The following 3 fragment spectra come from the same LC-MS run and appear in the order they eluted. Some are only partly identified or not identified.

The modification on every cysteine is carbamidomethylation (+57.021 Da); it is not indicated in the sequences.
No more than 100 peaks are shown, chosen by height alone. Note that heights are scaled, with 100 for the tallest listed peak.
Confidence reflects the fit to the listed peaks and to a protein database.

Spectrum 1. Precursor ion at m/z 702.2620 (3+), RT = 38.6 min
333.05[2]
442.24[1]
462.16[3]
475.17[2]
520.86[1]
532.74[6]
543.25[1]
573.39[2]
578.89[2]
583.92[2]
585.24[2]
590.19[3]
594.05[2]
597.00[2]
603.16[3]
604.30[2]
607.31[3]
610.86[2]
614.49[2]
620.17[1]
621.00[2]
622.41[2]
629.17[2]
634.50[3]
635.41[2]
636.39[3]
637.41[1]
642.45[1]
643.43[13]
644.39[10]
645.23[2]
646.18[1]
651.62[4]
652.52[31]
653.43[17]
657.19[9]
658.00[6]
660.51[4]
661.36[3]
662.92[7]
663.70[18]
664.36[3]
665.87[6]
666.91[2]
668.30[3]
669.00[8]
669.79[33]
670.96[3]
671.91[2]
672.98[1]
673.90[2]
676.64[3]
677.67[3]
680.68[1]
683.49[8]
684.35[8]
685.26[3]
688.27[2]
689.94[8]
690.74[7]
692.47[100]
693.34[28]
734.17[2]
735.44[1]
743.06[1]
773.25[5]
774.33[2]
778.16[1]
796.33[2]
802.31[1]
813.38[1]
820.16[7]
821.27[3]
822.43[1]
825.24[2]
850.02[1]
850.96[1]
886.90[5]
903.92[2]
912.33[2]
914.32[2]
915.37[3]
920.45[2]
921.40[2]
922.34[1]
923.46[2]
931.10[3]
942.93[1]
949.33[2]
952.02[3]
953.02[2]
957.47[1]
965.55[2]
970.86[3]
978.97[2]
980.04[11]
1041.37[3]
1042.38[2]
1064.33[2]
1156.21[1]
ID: PGVTSTS(+79.97)DSEDEDDQEGEK
How sure: low
Close rivals: PGVTST(+79.97)SDSEDEDDQEGEK, very low; PGVTS(+79.97)TSDSEDEDDQEGEK, very low; PGVTSTSDS(+79.97)EDEDDQEGEK, very low
These differ only in where the modification sits.
Assigned peaks, assuming the first: y3 at 333.05 | y4 at 462.16 | y5 at 590.19 | y8 at 949.33 | y9++ at 532.74 | b9 at 912.33 | b10 at 1041.37 | b12++ at 643.43 | b18++ at 980.04 | parent-H3PO4+++ at 669.79 | b10 M+1 at 1042.38

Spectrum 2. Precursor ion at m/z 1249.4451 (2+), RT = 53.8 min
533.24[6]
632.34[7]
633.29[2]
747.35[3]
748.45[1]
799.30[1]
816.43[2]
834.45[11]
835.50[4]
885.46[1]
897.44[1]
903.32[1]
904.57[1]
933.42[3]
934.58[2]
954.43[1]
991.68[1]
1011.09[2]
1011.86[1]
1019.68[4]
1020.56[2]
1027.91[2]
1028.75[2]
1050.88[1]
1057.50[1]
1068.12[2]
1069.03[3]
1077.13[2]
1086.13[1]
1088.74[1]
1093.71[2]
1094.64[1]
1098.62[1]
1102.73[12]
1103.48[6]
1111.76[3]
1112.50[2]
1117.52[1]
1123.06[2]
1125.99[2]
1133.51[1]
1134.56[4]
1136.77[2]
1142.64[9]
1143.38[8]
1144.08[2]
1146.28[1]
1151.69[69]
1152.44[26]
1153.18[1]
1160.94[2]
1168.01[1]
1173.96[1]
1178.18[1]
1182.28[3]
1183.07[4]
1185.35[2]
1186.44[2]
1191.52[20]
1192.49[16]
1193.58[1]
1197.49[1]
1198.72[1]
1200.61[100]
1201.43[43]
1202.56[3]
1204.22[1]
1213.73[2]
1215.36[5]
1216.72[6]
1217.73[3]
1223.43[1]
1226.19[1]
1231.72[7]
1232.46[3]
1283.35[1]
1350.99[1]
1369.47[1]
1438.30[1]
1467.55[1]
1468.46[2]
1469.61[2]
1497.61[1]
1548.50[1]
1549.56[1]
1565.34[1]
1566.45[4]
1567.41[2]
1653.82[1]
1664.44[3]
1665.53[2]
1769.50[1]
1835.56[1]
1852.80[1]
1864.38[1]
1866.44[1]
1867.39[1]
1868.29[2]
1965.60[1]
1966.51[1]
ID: SCDNAS(+79.97)AKSS(+79.97)DS(+79.97)DVSDVSAISR
How sure: medium
Close rivals: SCDNAS(+79.97)AKS(+79.97)SDS(+79.97)DVSDVSAISR, very low; SCDNASAKS(+79.97)S(+79.97)DS(+79.97)DVSDVSAISR, very low; S(+79.97)CDNASAKSS(+79.97)DS(+79.97)DVSDVSAISR, very low
These differ only in where the modification sits.
Assigned peaks, assuming the first: y5 at 533.24 | y6 at 632.34 | y7 at 747.35 | y8 at 834.45 | y9 at 933.42 | y11 at 1215.36 | b14 at 1664.44 | y11-H3PO4 at 1117.52 | y12-H3PO4 at 1232.46 | y20-H3PO4++ at 1077.13 | b9-H3PO4 at 903.32 | b11-H3PO4 at 1185.35 | b14-H3PO4 at 1566.45 | parent-H3PO4++ at 1200.61 | y6 M+1 at 633.29 | y7 M+1 at 748.45 | y8 M+1 at 835.50 | y9 M+1 at 934.58 | b14-H3PO4 M+1 at 1567.41 | b14 M+1 at 1665.53

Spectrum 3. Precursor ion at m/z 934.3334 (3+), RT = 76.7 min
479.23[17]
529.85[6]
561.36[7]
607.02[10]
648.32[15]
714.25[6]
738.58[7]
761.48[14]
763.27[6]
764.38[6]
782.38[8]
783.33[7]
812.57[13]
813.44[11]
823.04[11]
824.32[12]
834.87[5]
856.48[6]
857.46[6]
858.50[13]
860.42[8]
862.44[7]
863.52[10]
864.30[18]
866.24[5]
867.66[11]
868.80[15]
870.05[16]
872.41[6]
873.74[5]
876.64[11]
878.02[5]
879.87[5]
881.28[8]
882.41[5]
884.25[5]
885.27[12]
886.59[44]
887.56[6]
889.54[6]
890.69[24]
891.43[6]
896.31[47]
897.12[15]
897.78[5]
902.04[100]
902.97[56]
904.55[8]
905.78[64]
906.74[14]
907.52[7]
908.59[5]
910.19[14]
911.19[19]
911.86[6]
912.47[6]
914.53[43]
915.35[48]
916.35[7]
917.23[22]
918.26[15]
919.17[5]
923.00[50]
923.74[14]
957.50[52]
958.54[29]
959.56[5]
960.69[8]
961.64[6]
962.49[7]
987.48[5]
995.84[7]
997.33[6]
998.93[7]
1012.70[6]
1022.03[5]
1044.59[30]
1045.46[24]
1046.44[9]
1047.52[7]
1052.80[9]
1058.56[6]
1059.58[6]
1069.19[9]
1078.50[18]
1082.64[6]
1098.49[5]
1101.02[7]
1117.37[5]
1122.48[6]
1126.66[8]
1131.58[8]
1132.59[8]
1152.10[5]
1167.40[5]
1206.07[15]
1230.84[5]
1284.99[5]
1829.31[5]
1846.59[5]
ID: SSCSEYS(+79.97)PSIES(+79.97)DPEGFEIS(+79.97)PEK
How sure: medium
Close rivals: S(+79.97)SCSEYSPSIES(+79.97)DPEGFEIS(+79.97)PEK, very low
These differ only in where the modification sits.
Assigned peaks, assuming the first: y6 at 782.38 | y10++ at 607.02 | y13++ at 812.57 | y14++ at 868.80 | y16++ at 960.69 | y17++ at 1044.59 | b6 at 714.25 | b7 at 881.28 | b19++ at 1131.58 | y6-H2O at 764.38 | y9-NH3 at 1098.49 | y13-H3PO4++ at 763.27 | y15-H3PO4++ at 863.52 | y16-H3PO4++ at 911.86 | b19-H3PO4++ at 1082.64 | b20-H2O++ at 1206.07 | parent-H3PO4+++ at 902.04 | b7 M+1 at 882.41

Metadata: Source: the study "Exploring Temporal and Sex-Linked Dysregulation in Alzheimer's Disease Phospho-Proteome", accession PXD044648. The sample was prepared from Mus musculus. Conditions of this sample: material: hippocampus; time: 9 months of age; extract: TiO2-enriched phosphopeptides. Protease: trypsin. Instrument: LTQ Orbitrap Elite; fragmentation: CID. Expect fragment mass errors of up to 0.5 m/z.